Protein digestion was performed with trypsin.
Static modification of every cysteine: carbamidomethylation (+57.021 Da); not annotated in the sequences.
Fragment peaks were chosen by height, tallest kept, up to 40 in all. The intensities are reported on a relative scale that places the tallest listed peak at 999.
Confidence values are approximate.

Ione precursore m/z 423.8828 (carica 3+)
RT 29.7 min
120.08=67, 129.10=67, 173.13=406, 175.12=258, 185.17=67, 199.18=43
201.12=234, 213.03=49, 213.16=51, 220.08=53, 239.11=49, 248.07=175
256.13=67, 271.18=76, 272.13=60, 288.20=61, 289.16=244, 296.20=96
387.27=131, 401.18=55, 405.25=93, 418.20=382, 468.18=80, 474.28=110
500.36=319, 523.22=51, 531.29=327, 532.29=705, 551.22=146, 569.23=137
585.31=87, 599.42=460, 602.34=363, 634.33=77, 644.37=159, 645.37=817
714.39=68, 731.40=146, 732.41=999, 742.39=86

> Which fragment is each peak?
175.12 → y1
239.11 → b2
271.18 → y2-NH3
288.20 → y2
418.20 → prec-NH3 3+
468.18 → b4
474.28 → y3
551.22 → b5-H2O
569.23 → b5
585.31 → y4-NH3
602.34 → y4

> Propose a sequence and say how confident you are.
HTDNTVQWLR, almost certain, 99%

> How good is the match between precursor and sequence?
Using the theoretical m/z of 423.8827, one obtains an error of +0.3 ppm.